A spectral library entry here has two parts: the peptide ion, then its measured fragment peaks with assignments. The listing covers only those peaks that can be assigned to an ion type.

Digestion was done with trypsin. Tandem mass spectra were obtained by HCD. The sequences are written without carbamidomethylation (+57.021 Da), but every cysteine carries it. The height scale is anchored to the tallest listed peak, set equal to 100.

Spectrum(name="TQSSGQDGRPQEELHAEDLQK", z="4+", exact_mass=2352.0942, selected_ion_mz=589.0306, mz_array=[175.071, 202.118, 212.103, 230.113, 258.145, 275.170, 317.145, 388.255, 420.713, 453.171, 477.256, 550.613, 563.766, 564.019, 584.527, 584.776, 650.648, 650.982, 679.658, 703.355, 708.669, 840.421, 882.927], intensity_array=[5, 5, 6, 57, 8, 5, 5, 7, 7, 6, 4, 14, 5, 5, 31, 43, 10, 17, 21, 9, 100, 7, 8], ann=["int(SS)", "a2", "b2-H2O", "b2", "y2-NH3", "y2", "b3", "y3", "y7^2+", "int(HAED)", "y8^2+", "y14^3+", "y20^4+", "y20^4+ iso1", "precursor-H2O^4+", "precursor-NH3^4+", "y17^3+", "y17^3+ iso1", "y18^3+", "y6", "y19^3+", "y7", "y15^2+"])
P(correct): 0.99

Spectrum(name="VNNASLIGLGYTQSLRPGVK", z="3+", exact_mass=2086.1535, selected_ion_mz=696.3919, mz_array=[155.081, 171.113, 186.087, 186.124, 197.092, 214.118, 229.093, 254.150, 300.130, 328.161, 382.172, 399.199, 400.256, 556.357, 603.336, 663.369, 688.388, 690.388, 690.717, 744.929, 756.472, 801.470, 844.987, 880.507, 884.530, 937.528, 985.578, 994.552, 1148.641, 1205.662, 1375.773], intensity_array=[14, 13, 19, 12, 19, 68, 17, 13, 14, 31, 11, 20, 27, 13, 17, 12, 78, 15, 47, 61, 18, 31, 100, 44, 23, 92, 32, 27, 13, 46, 47], ann=["int(PG)", "int(IG)", "int(NA)", "a2", "b2-NH3", "b2", "int(NN)", "int(PGV)", "int(NNA)", "b3", "b4-NH3", "b4", "y4", "y5", "y11^2+", "y19^3+", "y13^2+", "precursor-H2O^3+", "precursor-NH3^3+", "y14^2+", "y7", "y15^2+", "y16^2+", "y17^2+", "y8", "y18^2+", "y9", "y19^2+", "y10", "y11", "y13"])
P(correct): 0.99